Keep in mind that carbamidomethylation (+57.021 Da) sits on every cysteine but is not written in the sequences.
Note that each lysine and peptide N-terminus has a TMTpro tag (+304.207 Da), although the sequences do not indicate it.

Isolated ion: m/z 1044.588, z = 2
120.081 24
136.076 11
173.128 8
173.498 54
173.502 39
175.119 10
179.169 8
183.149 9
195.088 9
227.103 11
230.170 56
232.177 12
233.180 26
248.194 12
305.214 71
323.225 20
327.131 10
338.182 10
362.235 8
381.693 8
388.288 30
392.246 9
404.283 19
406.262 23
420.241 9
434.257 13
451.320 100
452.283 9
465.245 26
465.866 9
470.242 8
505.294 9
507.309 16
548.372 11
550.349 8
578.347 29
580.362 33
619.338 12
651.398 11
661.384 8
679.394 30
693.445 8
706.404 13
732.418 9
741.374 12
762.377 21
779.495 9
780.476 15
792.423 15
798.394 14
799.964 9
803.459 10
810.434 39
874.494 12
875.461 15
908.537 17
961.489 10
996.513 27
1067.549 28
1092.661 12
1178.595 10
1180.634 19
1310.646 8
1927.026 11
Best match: TTATMWALQSIEK (confidence 99%)
Modified residues: only the fixed ones | Explained intensity: 43% | Bond coverage: 12 of 12 | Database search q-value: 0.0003
Peak labels:
120.081 24 unassigned
136.076 11 unassigned
173.128 8 unassigned
173.498 54 unassigned
173.502 39 unassigned
175.119 10 unassigned
179.169 8 unassigned
183.149 9 unassigned
195.088 9 unassigned
227.103 11 unassigned
230.170 56 unassigned
232.177 12 unassigned
233.180 26 unassigned
248.194 12 unassigned
305.214 71 whole tag
323.225 20 unassigned
327.131 10 unassigned
338.182 10 unassigned
362.235 8 unassigned
381.693 8 unassigned
388.288 30 unassigned
392.246 9 unassigned
404.283 19 unassigned
406.262 23 b(1)
420.241 9 unassigned
434.257 13 unassigned
451.320 100 y(1)
452.283 9 unassigned
465.245 26 unassigned
465.866 9 unassigned
470.242 8 unassigned
505.294 9 unassigned
507.309 16 b(2)
548.372 11 unassigned
550.349 8 a(3)
578.347 29 b(3)
580.362 33 y(2)
619.338 12 unassigned
651.398 11 a(4)
661.384 8 b(4)-H2O
679.394 30 b(4)
693.445 8 y(3)
706.404 13 unassigned
732.418 9 unassigned
741.374 12 unassigned
762.377 21 unassigned
779.495 9 unassigned
780.476 15 y(4)
792.423 15 b(5)-H2O
798.394 14 unassigned
799.964 9 unassigned
803.459 10 unassigned
810.434 39 b(5)
874.494 12 unassigned
875.461 15 unassigned
908.537 17 y(5)
961.489 10 unassigned
996.513 27 b(6)
1067.549 28 b(7)
1092.661 12 y(7)
1178.595 10 unassigned
1180.634 19 b(8)
1310.646 8 unassigned
1927.026 11 unassigned

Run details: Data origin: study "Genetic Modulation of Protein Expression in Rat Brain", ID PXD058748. The sample was obtained from Rattus norvegicus. Sample conditions: material: whole brain. Enzyme used for proteolysis: trypsin. Fragment spectra were generated by HCD and measured on Orbitrap Fusion.